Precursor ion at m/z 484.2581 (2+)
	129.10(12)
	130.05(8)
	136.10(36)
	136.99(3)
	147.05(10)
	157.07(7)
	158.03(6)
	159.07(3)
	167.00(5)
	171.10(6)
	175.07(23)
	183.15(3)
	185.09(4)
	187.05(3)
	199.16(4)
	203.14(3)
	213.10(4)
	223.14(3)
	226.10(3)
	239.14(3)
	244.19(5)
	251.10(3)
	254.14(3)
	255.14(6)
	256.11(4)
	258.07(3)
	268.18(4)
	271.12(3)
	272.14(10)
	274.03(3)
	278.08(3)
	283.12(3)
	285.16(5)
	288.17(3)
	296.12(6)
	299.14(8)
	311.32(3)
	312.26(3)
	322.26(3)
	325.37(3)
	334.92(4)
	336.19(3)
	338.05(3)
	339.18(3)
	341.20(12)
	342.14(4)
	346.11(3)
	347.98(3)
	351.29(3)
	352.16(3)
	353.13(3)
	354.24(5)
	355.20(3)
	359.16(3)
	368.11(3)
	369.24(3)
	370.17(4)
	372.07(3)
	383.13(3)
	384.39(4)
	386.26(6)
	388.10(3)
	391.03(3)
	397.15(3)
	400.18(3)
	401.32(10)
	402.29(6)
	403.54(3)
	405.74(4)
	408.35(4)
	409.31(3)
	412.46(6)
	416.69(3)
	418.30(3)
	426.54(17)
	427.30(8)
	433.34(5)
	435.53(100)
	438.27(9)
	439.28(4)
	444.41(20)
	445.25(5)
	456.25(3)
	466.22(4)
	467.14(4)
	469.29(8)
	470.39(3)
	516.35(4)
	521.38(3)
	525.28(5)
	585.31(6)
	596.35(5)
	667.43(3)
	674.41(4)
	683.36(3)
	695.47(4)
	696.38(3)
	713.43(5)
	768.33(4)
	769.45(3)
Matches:
1) KGSKKPS(+79.97)R | 70%
2) VVRAVTS(+79.97)R | 15%
3) KGS(+79.97)KKPSR | 5%
Observed mass: 966.502 Da
What each peak is for the first candidate: 435.53 -> precursor-H3PO4^2; 175.07 -> y1; 341.20 -> y3-H3PO4; 401.32 -> b4; 469.29 -> y4-H3PO4; 255.14 -> b3-H2O; 244.19 -> y2-H3PO4; 470.39 -> y4-H3PO4 iso1

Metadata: The biological material was derived from Mus musculus. Instrument for these spectra: Orbitrap Fusion Lumos. Low-resolution MS/MS; allow 0.5 m/z on fragment masses.